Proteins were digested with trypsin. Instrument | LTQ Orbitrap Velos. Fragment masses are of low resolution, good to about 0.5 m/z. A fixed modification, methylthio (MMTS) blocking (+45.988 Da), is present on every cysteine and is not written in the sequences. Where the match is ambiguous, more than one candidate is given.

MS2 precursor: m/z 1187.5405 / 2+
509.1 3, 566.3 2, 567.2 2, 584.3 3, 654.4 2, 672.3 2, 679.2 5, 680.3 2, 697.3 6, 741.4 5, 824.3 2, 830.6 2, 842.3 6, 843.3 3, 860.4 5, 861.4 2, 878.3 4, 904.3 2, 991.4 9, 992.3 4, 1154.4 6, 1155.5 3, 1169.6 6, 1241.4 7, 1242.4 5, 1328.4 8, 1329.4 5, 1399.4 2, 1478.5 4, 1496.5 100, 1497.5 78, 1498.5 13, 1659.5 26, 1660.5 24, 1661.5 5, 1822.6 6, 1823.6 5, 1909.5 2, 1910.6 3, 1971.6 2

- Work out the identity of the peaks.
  {"y6": 654.4, "y7": 741.4, "y8": 904.3, "y9": 991.4, "y10": 1154.4, "y11": 1241.4, "y12": 1328.4, "y13": 1399.4, "y14": 1496.5, "y15": 1659.5, "y16": 1822.6, "y17": 1909.5, "b7": 878.3, "y14-18": 1478.5, "b6-18": 697.3, "b7-18": 860.4, "b7-18 13C": 861.4, "y9 13C": 992.3, "y10 13C": 1155.5, "y11 13C": 1242.4, "y12 13C": 1329.4, "y14 13C": 1497.5, "y15 13C": 1660.5, "y16 13C": 1823.6, "y17 13C": 1910.6}

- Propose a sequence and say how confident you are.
  IYSTSYYPASSYSYSSYSIGK (prob. 0.99)

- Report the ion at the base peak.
  Ion y14 is the peak at m/z 1496.5: the last 14 residues (PASSYSYSSYSIGK), charge 1+.

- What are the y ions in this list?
  y6, y7, y8, y9, y10, y11, y12, y13, y14, y15, y16 and y17.